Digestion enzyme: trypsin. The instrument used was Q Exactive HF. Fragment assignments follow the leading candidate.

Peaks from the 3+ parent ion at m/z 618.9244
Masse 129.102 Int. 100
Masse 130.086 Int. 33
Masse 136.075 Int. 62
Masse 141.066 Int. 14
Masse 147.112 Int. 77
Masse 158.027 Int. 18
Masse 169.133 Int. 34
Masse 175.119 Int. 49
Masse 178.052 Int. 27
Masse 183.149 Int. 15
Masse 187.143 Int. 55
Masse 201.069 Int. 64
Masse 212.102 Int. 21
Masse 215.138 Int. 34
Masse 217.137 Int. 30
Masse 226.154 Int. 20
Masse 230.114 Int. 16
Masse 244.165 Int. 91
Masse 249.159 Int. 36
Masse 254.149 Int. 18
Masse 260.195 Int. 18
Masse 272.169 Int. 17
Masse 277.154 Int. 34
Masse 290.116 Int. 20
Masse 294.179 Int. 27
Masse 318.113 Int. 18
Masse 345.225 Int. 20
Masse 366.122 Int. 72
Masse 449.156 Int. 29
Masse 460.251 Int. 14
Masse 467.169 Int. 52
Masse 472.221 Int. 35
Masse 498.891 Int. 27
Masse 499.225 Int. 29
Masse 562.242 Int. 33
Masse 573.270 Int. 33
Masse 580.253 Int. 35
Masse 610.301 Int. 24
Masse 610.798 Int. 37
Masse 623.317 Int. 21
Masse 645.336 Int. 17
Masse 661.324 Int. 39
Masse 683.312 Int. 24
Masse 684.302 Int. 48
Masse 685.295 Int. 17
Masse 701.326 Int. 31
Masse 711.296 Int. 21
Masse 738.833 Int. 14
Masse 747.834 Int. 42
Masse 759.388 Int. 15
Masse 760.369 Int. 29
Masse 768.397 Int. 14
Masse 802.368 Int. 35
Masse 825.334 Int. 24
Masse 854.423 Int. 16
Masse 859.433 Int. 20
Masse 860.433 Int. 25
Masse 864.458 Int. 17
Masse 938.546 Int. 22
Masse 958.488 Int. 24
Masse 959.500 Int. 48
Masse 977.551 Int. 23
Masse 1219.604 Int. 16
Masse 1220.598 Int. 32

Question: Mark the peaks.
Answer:
129.102	y1-18
130.086	y1-17
147.112	y1
201.069	a1
226.154	y2-18
244.165	y2
366.122	b2
449.156	b3-18
467.169	b3
472.221	y3
562.242	b4-18
573.270	y4
580.253	b4
683.312	y5-18
684.302	y5-17
701.326	y5
711.296	b5
802.368	y6
825.334	b6

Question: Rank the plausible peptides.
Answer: C[Nethylmaleimide]HTIMNC[Nethylmaleimide]TQTC[Nethylmaleimide]PK (99%)

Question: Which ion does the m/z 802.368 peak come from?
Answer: The ion at m/z 802.368 is y6, corresponding to the last 6 residues (TQTCPK), charge 1+.

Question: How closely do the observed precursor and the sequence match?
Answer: The calculated value is m/z 618.9262, and the resulting error is -3.0 ppm.

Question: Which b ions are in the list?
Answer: b2, b3, b4, b5 and b6.

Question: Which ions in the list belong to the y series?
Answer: y1, y2, y3, y4, y5 and y6.